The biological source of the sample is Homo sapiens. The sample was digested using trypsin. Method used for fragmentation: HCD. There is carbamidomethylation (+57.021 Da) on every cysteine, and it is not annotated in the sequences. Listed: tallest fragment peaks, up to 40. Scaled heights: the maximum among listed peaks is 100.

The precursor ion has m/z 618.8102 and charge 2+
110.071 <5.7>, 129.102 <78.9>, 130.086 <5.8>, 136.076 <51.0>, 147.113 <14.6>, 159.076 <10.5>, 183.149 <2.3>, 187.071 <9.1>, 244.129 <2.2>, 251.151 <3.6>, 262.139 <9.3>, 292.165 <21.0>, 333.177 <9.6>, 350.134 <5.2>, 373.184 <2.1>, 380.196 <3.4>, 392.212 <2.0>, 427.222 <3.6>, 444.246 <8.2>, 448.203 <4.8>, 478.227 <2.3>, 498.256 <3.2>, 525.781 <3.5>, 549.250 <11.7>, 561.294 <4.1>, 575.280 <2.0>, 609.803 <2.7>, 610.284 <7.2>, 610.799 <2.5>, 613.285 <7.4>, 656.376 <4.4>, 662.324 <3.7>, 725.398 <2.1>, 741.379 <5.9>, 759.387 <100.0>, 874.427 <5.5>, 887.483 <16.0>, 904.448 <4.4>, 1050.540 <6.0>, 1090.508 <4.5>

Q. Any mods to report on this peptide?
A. The answer is no.

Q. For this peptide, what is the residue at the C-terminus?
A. Lysine [K].

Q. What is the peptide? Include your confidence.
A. DAYKPITDADK (high)

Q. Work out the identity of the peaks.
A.
mz,ion
759.387,y7
129.102,y1-H2O
136.076,imm. Y
292.165,internal-YK
887.483,y8
147.113,y1
549.250,y5
159.076,a2
333.177,y3
262.139,y2
187.071,b2
444.246,y8++
613.285,internal-PITDAD
1050.540,y9
741.379,y7-H2O
130.086,y1-NH3
350.134,b3
448.203,y4
1090.508,b10
904.448,b8
561.294,y10++
525.781,y9++
380.196,y7++
498.256,internal-PITDA
609.803,parent-H2O++
478.227,b4
244.129,y2-H2O
575.280,b5